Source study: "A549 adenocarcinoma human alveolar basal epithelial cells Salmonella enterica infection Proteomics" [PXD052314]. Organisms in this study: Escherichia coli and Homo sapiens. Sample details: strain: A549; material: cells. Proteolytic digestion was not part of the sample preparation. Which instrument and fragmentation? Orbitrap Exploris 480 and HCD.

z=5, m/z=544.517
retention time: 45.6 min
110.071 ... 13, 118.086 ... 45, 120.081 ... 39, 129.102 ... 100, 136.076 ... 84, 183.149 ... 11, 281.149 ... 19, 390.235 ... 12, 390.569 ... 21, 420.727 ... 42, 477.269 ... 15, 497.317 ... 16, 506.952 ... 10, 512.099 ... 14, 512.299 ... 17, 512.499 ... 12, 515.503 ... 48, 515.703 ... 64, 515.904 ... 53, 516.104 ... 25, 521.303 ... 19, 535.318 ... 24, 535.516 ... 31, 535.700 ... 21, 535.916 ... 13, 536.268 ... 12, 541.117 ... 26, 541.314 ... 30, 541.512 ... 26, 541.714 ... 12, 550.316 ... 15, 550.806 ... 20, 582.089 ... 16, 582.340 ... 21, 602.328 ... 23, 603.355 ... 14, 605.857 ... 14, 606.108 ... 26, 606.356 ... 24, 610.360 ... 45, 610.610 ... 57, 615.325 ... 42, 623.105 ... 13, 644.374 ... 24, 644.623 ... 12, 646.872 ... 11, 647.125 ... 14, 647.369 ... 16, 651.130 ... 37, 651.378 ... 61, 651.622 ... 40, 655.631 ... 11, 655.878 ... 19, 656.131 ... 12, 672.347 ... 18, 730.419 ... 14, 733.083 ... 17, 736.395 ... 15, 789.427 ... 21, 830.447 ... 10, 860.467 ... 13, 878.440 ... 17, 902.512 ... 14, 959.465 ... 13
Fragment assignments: y1 118.086; y2 281.149; y12(3+) 497.317; b7(2+) 420.727; b8(2+) 477.269; b9(2+) 550.806; b10(2+) 615.325; b11(2+) 672.347; b12(2+) 736.395; b18(3+) 733.083; p-NH3(5+) 541.117; Imm-F 120.081; Imm-Y 136.076; p-NH3(5+) 13C 541.314; p-NH3(5+) 13C2 541.512; p-NH3(5+) 13C3 541.714
Possible identities:
1. PRRAPFDLFENKKKKNNIKLYV (confidence 90%)
Modified residues: none
Calculated monoisotopic mass: 2717.5493 Da
Cleavages seen: 9 of 21
Order taken from the database: P1-D7, K13-I18, K19-L20